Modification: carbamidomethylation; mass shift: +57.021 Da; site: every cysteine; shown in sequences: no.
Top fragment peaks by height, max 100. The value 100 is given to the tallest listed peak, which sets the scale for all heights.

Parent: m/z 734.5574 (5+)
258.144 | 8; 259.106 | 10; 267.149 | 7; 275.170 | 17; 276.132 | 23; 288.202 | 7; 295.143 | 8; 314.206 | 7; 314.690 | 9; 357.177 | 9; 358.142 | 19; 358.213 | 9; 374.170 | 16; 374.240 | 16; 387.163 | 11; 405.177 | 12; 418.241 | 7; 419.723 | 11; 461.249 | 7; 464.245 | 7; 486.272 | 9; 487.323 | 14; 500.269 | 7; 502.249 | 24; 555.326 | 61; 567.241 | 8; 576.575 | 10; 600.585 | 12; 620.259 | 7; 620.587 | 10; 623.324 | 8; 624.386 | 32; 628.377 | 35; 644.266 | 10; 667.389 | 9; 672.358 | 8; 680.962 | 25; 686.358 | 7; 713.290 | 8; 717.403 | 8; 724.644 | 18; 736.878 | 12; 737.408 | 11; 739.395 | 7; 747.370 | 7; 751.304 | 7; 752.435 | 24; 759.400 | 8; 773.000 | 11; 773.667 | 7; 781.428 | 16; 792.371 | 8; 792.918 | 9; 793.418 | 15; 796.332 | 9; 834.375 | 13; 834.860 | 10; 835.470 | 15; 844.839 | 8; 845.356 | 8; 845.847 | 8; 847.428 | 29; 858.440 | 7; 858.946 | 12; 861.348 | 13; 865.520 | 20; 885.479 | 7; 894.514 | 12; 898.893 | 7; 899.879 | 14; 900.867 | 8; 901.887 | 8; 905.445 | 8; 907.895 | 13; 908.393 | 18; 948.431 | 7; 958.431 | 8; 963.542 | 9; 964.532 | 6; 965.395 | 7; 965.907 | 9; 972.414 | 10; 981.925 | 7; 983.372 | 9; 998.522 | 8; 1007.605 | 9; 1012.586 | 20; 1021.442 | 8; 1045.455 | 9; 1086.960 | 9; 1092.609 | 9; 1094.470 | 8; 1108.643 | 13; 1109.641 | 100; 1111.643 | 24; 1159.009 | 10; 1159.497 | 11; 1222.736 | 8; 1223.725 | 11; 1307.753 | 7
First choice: MPEFFSEDLCHQAEHAIEFQLPFLQHLVGAK
Reliability: secure
Theoretical neutral mass: 3667.7592 Da
Share of listed intensity explained: 39%
Cleavages seen: 18 of 30
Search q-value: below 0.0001
Order not fixed by the main ion series: M1-E3, F4-D8, C10-H11, Q12-E14, I17-E18, G29-K31
Interpreted peaks: 1109.641 [y10], 555.326 [y10++], 624.386 [y6], 752.435 [y7], 865.520 [y8], 1012.586 [y9], 358.142 [b3], 724.644 [b18+++], 275.170 [y3], 374.170 [int. PEF], 374.240 [y4], 487.323 [y5], 861.348 [b14++], 405.177 [int. EFQ], 387.163 [int. EFQ-H2O], 358.213 [int. LPF], 667.389 [y12-NH3++], 983.372 [b8], 486.272 [int. FQLP], 1092.609 [y10-NH3], 1222.736 [y11], 623.324 [int. PFLQH], 759.400 [y20+++], 258.144 [y3-NH3], 773.667 [b19+++], 965.395 [b16++], 620.259 [b15+++], 858.440 [y22+++]

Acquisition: Material from Nitrospira moscoviensis was analysed. Conditions of this sample: run type: fraction series; strain: M-1; genome: NZ_CP011801.1; material: cells; medium: NOB mineral salts medium with nitrite; setting: membrane bioreactor, steady state; extract: soluble protein fraction, high pH reversed-phase fractionated; fraction: high pH fraction 8. The protease here was trypsin. Source instrument: Q Exactive.